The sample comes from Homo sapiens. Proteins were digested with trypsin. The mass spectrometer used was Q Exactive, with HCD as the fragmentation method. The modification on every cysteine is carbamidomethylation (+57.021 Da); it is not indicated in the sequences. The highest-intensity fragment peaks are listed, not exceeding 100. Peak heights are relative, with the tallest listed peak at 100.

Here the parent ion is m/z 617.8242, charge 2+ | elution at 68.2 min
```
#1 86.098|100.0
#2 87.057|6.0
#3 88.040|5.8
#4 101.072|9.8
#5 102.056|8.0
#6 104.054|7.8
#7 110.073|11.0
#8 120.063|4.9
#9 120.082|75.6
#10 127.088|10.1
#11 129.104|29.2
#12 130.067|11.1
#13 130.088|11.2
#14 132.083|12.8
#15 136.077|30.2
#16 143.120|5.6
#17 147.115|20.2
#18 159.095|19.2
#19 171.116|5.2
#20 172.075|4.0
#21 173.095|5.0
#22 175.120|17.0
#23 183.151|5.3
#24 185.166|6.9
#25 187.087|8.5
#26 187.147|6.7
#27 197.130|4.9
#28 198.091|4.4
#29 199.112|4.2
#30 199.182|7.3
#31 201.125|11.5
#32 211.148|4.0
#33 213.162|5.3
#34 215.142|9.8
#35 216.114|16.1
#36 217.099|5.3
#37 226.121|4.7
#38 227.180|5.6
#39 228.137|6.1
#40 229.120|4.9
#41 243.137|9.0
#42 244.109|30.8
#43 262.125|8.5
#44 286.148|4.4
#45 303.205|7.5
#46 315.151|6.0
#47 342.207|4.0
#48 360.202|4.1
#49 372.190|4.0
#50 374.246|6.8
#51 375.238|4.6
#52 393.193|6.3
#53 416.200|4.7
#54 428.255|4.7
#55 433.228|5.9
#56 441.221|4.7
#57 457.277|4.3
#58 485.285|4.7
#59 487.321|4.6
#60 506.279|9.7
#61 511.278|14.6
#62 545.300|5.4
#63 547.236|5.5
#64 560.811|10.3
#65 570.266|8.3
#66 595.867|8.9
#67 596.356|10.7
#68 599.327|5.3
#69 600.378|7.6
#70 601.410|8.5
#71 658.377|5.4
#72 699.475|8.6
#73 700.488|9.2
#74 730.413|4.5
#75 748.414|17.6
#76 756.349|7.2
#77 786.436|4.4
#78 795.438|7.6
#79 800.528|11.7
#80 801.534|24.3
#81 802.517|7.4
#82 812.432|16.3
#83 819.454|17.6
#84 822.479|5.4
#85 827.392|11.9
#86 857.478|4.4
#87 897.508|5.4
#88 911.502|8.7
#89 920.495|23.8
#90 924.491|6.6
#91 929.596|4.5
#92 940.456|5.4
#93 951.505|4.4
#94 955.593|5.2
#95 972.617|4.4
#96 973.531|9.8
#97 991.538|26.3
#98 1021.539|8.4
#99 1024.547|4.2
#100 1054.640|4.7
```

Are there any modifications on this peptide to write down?
No.

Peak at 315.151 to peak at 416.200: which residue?
Here the gap is 101.049, a match for threonine (T) with its residue mass of 101.048.

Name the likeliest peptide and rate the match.
* GWATAELIMSR (confidence 99%)

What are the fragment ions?
* 86.098 = immonium L/I
* 102.056 = immonium E
* 104.054 = immonium M
* 159.095 = immonium W
* 175.120 = y1
* 216.114 = a2
* 244.109 = b2
* 315.151 = b3
* 393.193 = y3
* 416.200 = b4
* 506.279 = y4
* 730.413 = y6-H2O
* 748.414 = y6
* 819.454 = y7
* 920.495 = y8
* 973.531 = y9-H2O
* 991.538 = y9

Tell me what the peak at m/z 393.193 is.
The peak at m/z 393.193 is y3: the last 3 residues (MSR), charge 1+.

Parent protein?
BOS complex subunit TMEM147 (TMEM147, Q9BVK8), residues 105 to 115.

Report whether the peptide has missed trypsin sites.
The peptide contains none.